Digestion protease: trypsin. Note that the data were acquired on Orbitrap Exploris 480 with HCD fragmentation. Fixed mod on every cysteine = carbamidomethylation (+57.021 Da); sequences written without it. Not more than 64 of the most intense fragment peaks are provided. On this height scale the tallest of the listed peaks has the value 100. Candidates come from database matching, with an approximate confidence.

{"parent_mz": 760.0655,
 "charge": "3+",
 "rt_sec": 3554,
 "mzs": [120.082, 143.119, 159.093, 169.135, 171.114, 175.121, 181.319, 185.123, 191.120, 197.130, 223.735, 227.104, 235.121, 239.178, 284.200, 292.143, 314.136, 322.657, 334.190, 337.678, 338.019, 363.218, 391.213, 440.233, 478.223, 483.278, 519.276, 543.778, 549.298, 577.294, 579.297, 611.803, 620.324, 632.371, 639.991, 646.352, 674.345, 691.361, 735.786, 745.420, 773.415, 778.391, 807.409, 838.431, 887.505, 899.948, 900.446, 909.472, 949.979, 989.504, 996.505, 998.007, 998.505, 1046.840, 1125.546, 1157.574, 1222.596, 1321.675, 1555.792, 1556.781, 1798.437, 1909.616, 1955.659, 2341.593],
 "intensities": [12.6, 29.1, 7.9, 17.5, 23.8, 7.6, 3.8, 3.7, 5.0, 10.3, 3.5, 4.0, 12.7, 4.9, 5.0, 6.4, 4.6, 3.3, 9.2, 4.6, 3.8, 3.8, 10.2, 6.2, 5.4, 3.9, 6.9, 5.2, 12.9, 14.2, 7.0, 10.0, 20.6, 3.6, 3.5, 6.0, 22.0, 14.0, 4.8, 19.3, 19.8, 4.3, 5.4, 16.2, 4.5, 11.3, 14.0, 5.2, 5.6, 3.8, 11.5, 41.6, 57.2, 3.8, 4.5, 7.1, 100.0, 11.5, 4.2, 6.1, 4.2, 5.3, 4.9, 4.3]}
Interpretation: GLLPVWGPHVPESAFATCLAR
Match probability: 99%
Elemental formula: C105H160N28O27S
Calculated monoisotopic mass: 2277.1728 Da
Precursor error: +0.8 ppm
Matched intensity: 73%
Neutral mass: 2277.175 Da
Peptide ends: one end was not made by the enzyme
Peaks accounted for: Imm-F at 120.08; a2 at 143.12; Imm-W at 159.09; int PV-28 at 169.14; b2 at 171.11; y1 at 175.12; int PV at 197.13; int PE at 227.10; int PH at 235.12; b3 at 284.20; int GPH at 292.14; int PES at 314.14; int PHV at 334.19; int GPHV at 391.21; int PVWG at 440.23; int WGPH at 478.22; y4 at 519.28; y11^2 at 611.80; y5 at 620.32; int PVWGPH at 674.35; y6 at 691.36; y14^2 at 778.39; y7 at 838.43; y16^2 at 899.95; y16^2+i at 900.45; y8 at 909.47; y9 at 996.51; y18^2 at 998.01; y18^2+i at 998.51; y10 at 1125.55; y11 at 1222.60; y12 at 1321.68; y14 at 1555.79